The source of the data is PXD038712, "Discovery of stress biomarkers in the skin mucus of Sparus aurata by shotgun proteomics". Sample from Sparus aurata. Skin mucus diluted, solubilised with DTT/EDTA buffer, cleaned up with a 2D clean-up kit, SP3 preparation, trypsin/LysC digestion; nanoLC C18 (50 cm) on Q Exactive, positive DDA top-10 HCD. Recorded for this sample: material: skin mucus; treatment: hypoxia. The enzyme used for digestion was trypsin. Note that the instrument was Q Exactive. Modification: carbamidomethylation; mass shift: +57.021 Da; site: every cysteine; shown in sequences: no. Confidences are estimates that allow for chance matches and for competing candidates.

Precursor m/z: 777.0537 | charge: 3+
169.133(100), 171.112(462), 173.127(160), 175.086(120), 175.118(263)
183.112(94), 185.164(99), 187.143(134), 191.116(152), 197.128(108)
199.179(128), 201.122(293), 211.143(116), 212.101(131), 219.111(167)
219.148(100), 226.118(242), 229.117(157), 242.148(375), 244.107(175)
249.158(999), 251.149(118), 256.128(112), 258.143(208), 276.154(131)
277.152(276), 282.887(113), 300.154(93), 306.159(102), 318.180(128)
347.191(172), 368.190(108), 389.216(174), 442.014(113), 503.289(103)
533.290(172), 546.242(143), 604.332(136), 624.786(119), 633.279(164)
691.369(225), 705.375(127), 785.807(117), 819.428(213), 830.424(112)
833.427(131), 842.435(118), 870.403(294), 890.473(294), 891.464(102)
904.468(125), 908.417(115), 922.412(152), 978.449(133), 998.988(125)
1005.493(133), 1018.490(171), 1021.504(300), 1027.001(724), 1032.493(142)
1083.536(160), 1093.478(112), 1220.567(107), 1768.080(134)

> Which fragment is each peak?
y2 276.154
y3 347.191
y5 533.290
y6 604.332
y7 705.375
y8 833.427
y9 904.468
y19^2 1027.001
y20^2 1083.536
b2 277.152
b9 1005.493
y2-18 258.143
b19-18^2 1018.490
a2 249.158
internal VAE 300.154

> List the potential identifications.
YLGGTEDRIICFAQTASVAEK
P(correct): 0.99

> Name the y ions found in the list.
y2, y3, y5, y6, y7, y8, y9, y19 and y20.